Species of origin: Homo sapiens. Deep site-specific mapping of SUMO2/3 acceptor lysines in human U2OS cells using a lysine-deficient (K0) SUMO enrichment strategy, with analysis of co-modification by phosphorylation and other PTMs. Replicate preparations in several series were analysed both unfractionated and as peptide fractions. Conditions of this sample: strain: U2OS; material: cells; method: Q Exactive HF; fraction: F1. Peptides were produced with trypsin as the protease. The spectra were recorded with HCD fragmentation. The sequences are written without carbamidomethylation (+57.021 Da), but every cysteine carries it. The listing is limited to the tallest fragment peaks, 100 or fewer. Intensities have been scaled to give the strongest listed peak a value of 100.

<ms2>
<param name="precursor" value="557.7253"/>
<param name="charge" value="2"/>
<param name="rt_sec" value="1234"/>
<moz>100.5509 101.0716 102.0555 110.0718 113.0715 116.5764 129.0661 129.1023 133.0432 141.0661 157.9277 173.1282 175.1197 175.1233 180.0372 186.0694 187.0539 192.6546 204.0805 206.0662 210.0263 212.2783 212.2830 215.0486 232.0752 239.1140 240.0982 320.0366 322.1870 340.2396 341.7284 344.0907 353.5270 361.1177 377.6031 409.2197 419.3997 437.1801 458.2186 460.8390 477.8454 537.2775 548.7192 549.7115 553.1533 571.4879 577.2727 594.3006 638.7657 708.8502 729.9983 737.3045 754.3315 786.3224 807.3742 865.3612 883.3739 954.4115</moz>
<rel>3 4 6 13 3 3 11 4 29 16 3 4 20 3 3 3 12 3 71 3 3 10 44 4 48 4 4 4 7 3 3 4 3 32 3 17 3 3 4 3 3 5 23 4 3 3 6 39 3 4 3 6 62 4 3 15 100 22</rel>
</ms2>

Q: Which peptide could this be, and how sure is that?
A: CAECGQSFR
Assignment confidence: near certain
Alternatives: none in contention

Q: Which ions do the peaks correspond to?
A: 175.1197 [y1], 322.1870 [y2], 409.2197 [y3], 537.2775 [y4], 594.3006 [y5], 754.3315 [y6], 883.3739 [y7], 954.4115 [y8], 232.0752 [b2], 361.1177 [b3], 577.2727 [y5-NH3], 737.3045 [y6-NH3], 865.3612 [y7-H2O], 133.0432 [a1], 204.0805 [a2], 548.7192 [precursor-H2O++], 101.0716 [immonium Q], 102.0555 [immonium E]

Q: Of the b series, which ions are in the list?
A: b2 and b3.